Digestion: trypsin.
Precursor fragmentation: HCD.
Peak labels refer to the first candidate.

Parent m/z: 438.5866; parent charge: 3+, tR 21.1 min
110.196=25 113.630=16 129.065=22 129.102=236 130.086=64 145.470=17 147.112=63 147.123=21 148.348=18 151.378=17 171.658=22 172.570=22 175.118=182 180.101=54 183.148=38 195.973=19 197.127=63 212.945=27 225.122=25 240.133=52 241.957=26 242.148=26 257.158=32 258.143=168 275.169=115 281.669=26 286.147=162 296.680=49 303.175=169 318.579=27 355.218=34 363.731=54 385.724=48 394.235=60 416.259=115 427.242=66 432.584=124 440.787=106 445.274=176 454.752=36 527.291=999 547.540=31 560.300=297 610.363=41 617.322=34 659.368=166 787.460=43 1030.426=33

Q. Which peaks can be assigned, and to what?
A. 129.102 = y_1-H2O, 130.086 = y_1-NH3, 147.112 = y_1, 225.122 = b_2-H2O, 242.148 = int LQ, 257.158 = y_2-H2O, 258.143 = y_2-NH3, 275.169 = y_2, 385.724 = y_7-NH3^2, 394.235 = y_7^2, 432.584 = p-H2O^3, 445.274 = y_4, 454.752 = b_8-H2O^2, 527.291 = b_4, 560.300 = y_5, 659.368 = y_6, 787.460 = y_7

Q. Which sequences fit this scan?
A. ELQRKVDGIQK
Match confidence: confident, 99%

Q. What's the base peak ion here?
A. The signal at m/z 527.291 corresponds to b_4, namely the first 4 residues (ELQR), charge 1+.

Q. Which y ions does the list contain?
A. y1, y2, y4, y5, y6 and y7.

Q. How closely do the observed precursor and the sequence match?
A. With a calculated m/z of 438.5894, the error comes to -6.3 ppm.

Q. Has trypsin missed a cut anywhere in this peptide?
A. 2; cleavage was missed after R4 and K5.